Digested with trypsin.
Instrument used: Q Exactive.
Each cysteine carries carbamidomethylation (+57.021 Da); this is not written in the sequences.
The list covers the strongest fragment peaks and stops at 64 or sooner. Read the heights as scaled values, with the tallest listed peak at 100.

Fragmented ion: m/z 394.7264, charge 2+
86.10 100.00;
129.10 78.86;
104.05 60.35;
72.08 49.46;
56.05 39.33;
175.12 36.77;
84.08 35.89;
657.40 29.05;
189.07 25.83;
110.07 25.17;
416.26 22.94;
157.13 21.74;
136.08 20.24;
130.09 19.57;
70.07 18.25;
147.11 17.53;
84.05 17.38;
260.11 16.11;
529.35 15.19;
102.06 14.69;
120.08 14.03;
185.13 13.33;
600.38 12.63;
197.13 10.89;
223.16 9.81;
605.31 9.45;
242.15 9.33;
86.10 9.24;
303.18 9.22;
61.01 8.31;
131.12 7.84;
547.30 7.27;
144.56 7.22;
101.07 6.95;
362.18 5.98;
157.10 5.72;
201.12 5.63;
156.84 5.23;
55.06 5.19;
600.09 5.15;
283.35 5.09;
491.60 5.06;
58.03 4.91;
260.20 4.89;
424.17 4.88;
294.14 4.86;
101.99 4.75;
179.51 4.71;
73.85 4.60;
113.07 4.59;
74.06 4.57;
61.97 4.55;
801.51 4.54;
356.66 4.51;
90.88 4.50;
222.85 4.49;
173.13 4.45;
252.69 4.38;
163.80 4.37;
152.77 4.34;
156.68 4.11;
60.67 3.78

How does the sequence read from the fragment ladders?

The 2+ precursor at m/z 394.7264 corresponds to a neutral mass of 787.438 Da.

y series, read from the C-terminus, beginning at water plus a proton (19.018):
y1 175.12: +156.10 = R
y2 303.18: +128.06 = Q
y3 416.26: +113.08 = L/I
y4 529.35: +113.09 = L/I
y5 600.38: +71.03 = A
y6 657.40: +57.02 = G
The gap from the last y ion to the whole peptide (MH+) is 131.05, which corresponds to M

b series, N-terminal residue first, counted from a proton (1.007):
b2 189.07: +188.06 = possibly G + M, or S + T
b3 260.11: +71.04 = A

Sequence matched: MGAILQR (theoretical mass 787.437 Da). These steps cannot tell L from I.

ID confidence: 99%
Ions assigned: 175.12 (y1+), 303.18 (y2+), 416.26 (y3+), 529.35 (y4+), 600.38 (y5+), 657.40 (y6+), 189.07 (b2+), 260.11 (b3+), 242.15 (internal-GAI), 84.05 (imm. Q-NH3), 86.10 (imm. L/I), 101.07 (imm. Q), 104.05 (imm. M)